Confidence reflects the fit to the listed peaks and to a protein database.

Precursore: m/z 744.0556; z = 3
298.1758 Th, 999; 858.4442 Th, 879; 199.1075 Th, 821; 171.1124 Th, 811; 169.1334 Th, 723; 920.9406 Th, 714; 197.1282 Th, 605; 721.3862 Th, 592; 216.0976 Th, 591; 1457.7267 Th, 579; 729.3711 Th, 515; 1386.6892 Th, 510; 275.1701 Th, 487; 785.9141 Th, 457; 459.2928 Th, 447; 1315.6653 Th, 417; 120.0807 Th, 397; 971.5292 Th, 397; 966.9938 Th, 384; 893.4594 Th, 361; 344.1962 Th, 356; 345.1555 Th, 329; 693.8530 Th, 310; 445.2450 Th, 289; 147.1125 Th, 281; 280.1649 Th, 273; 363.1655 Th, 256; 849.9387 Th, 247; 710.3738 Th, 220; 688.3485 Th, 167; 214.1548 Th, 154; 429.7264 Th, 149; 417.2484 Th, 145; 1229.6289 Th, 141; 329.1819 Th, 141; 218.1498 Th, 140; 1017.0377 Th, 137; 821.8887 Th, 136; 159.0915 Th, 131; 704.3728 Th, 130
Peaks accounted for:
| m/z | ion |
|---|---|
| 147.1125 | y1 |
| 218.1498 | y2 |
| 275.1701 | y3 |
| 459.2928 | y5 |
| 721.3862 | y7 |
| 858.4442 | y8 |
| 429.7264 | y8++ |
| 971.5292 | y9 |
| 1315.6653 | y12 |
| 1386.6892 | y13 |
| 693.8530 | y13++ |
| 1457.7267 | y14 |
| 729.3711 | y14++ |
| 785.9141 | y15++ |
| 849.9387 | y16++ |
| 893.4594 | y17++ |
| 966.9938 | y18++ |
| 710.3738 | y20+++ |
| 199.1075 | b2 |
| 298.1758 | b3 |
| 445.2450 | b4 |
| 280.1649 | b3-H2O |
| 171.1124 | a2 |
| 417.2484 | a4 |
| 169.1334 | internal PV-CO |
| 197.1282 | internal PV |
| 216.0976 | internal SQ |
| 329.1819 | internal SQI |
| 344.1962 | internal PVF |
| 345.1555 | internal FSQ-H2O |
| 363.1655 | internal FSQ |
| 120.0807 | imm(F) |
Shortlist:
* TPVFSQIAASEQIHFDALGAK | 0.99
Share of listed intensity explained: 89%
Backbone bonds with an ion: 16 of 20
Residues the ladder does not order: S10-Q12, F15-D16, A17-L18

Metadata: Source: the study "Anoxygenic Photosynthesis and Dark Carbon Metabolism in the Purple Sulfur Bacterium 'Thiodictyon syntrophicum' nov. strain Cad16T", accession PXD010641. Sample: Candidatus Thiodictyon syntrophicum str. Cad16. Sample details: strain: Cad16T; genome: GCA_002813775.1; material: cells from in situ dialysis bag culture; medium: autotrophic Pfennig's medium II; setting: Lake Cadagno chemocline, in situ. Digested with trypsin. Recorded with HCD fragmentation (instrument: Q Exactive).